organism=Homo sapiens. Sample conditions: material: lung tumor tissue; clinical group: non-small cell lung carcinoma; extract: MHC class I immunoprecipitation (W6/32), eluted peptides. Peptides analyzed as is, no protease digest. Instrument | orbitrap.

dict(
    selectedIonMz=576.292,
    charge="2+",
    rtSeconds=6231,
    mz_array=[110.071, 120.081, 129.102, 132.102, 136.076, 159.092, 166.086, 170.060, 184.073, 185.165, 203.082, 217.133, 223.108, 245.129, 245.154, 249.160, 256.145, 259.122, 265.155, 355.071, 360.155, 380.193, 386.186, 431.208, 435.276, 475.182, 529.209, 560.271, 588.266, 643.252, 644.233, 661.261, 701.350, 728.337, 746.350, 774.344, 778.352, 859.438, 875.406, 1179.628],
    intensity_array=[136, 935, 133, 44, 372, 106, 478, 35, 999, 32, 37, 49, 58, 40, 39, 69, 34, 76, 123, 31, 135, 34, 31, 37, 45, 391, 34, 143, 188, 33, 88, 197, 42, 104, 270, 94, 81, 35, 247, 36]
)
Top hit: WPFDDIIVF (very strong, 99%)
Modified residues: none | Backbone bonds with an ion: 5 of 8 | Protein match: Inactive glycosyltransferase 25 family member 3 (CERCAM, Q5T4B2) | Precursor neutral mass: 1150.569 Da
Annotation:
m/z 166.086: y1
m/z 265.155: y2
m/z 431.208: b3
m/z 661.261: b5
m/z 774.344: b6
m/z 643.252: b5-H2O
m/z 256.145: a2
m/z 746.350: a6
m/z 360.155: PFD internal
m/z 475.182: PFDD internal
m/z 588.266: PFDDI internal
m/z 701.350: PFDDII internal
m/z 120.081: imm F
m/z 159.092: imm W